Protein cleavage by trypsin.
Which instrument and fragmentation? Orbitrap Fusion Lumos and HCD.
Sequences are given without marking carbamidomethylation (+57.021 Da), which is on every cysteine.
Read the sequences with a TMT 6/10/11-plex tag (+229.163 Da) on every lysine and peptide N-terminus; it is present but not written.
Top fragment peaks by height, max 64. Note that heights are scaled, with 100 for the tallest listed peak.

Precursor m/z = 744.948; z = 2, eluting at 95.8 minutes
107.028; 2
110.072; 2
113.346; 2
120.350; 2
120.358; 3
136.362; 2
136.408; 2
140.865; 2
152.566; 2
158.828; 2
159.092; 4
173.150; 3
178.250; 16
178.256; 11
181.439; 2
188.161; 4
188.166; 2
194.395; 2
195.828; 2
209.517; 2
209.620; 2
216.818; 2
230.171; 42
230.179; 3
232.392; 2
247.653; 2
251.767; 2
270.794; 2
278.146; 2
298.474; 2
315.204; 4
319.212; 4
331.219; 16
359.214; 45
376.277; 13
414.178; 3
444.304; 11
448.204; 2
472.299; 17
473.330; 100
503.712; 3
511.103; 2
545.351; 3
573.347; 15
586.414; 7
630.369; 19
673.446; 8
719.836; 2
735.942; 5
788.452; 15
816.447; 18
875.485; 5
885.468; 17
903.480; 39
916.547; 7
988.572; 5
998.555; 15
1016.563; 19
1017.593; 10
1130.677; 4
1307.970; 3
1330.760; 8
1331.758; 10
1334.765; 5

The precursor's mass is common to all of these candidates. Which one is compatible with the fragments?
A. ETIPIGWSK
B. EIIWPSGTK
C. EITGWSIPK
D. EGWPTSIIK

Candidate C. The number of matched b and y ions is 5 for A, 5 for B, 14 for C and 3 for D.

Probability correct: 99%
Peak assignments:
376.277	y1+
473.330	y2+
586.414	y3+
673.446	y4+
916.547	y6+
1017.593	y7+
1130.677	y8+
359.214	b1+
472.299	b2+
573.347	b3+
630.369	b4+
816.447	b5+
903.480	b6+
1016.563	b7+
885.468	b6-H2O+
998.555	b7-H2O+
331.219	a1+
444.304	a2+
545.351	a3+
788.452	a5+
875.485	a6+
988.572	a7+
735.942	prec-H2O++
159.092	immonium W
230.171	tag ion